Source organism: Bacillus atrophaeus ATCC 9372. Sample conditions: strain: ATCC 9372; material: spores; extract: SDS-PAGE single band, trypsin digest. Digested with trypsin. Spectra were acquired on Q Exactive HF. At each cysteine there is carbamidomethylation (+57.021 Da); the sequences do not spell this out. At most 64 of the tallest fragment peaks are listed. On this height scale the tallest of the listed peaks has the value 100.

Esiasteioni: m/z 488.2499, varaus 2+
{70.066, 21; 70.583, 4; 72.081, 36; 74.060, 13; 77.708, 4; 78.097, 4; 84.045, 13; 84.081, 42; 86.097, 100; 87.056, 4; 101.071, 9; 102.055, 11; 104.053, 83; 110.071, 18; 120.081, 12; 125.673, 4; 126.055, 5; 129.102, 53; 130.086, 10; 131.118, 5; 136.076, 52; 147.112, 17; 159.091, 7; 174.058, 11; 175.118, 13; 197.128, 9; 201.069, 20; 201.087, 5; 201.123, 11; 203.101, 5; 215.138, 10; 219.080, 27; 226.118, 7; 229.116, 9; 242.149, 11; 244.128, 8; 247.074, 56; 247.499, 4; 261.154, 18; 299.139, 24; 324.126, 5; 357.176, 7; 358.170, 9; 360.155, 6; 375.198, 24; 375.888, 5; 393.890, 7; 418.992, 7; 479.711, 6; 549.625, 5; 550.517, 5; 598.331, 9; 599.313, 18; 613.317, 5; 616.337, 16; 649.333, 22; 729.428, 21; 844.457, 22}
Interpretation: MDLQLNNK (99%)
Molecular formula: C40H70N12O14S | Theoretical neutral mass: 974.4855 Da | Intensity explained: 61% | From protein: Oxidoreductase (BATR1942_14520, A0ABM5M0Z2) | Location: 1-8
Identified fragments:
{70.066, 21 <none>; 70.583, 4 <none>; 72.081, 36 <none>; 74.060, 13 <none>; 77.708, 4 <none>; 78.097, 4 <none>; 84.045, 13 <imm. Q-NH3>; 84.081, 42 <imm. K-NH3>; 86.097, 100 <imm. L/I>; 87.056, 4 <imm. N>; 101.071, 9 <imm. Q>; 102.055, 11 <none>; 104.053, 83 <imm. M>; 110.071, 18 <none>; 120.081, 12 <none>; 125.673, 4 <none>; 126.055, 5 <none>; 129.102, 53 <y1-H2O>; 130.086, 10 <y1-NH3>; 131.118, 5 <none>; 136.076, 52 <none>; 147.112, 17 <y1>; 159.091, 7 <none>; 174.058, 11 <none>; 175.118, 13 <none>; 197.128, 9 <none>; 201.069, 20 <none>; 201.087, 5 <none>; 201.123, 11 <internal DL-CO>; 203.101, 5 <none>; 215.138, 10 <none>; 219.080, 27 <a2>; 226.118, 7 <none>; 229.116, 9 <internal DL>; 242.149, 11 <internal LQ>; 244.128, 8 <y2-NH3>; 247.074, 56 <b2>; 247.499, 4 <none>; 261.154, 18 <y2>; 299.139, 24 <none>; 324.126, 5 <none>; 357.176, 7 <internal DLQ>; 358.170, 9 <y3-NH3>; 360.155, 6 <b3>; 375.198, 24 <y3>; 375.888, 5 <none>; 393.890, 7 <none>; 418.992, 7 <none>; 479.711, 6 <none>; 549.625, 5 <none>; 550.517, 5 <none>; 598.331, 9 <none>; 599.313, 18 <y5-NH3>; 613.317, 5 <none>; 616.337, 16 <y5>; 649.333, 22 <none>; 729.428, 21 <y6>; 844.457, 22 <y7>}